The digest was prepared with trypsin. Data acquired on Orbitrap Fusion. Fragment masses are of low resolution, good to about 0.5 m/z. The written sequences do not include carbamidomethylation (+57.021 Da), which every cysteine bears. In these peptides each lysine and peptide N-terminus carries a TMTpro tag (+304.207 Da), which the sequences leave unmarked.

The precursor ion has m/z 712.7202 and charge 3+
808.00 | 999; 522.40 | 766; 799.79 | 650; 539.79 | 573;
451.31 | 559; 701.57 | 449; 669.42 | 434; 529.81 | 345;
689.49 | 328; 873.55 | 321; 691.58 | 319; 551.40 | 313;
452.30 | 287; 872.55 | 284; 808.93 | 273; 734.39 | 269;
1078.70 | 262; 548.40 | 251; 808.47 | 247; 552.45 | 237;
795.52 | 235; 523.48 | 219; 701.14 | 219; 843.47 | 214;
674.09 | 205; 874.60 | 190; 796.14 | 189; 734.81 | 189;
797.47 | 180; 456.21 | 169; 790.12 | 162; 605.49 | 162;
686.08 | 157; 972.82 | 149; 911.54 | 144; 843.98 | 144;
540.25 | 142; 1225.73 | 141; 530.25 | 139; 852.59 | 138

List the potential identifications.
- VATISGNMFNQM(+15.99)AK (99%)

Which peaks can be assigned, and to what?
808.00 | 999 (b12 2+); 522.40 | 766 (y2); 799.79 | 650 (?); 539.79 | 573 (b8 2+);
451.31 | 559 (y1); 701.57 | 449 (?); 669.42 | 434 (y3); 529.81 | 345 (y6 2+);
689.49 | 328 (b4); 873.55 | 321 (?); 691.58 | 319 (?); 551.40 | 313 (?);
452.30 | 287 (?); 872.55 | 284 (?); 808.93 | 273 (?); 734.39 | 269 (b11 2+);
1078.70 | 262 (b8); 548.40 | 251 (a3); 808.47 | 247 (?); 552.45 | 237 (?);
795.52 | 235 (?); 523.48 | 219 (y2 iso1); 701.14 | 219 (?); 843.47 | 214 (b13 2+);
674.09 | 205 (?); 874.60 | 190 (?); 796.14 | 189 (?); 734.81 | 189 (?);
797.47 | 180 (y4); 456.21 | 169 (y5 2+); 790.12 | 162 (?); 605.49 | 162 (?);
686.08 | 157 (?); 972.82 | 149 (?); 911.54 | 144 (y5); 843.98 | 144 (?);
540.25 | 142 (?); 1225.73 | 141 (b9); 530.25 | 139 (?); 852.59 | 138 (?)

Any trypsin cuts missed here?
Zero.

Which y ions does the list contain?
y1, y2, y3, y4, y5 and y6.

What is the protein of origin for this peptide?
Bis(monoacylglycero)phosphate synthase CLN5 (CLN5, A0A5F7ZD13), residues 204 to 217 (not unique: other genes encoding it, 1).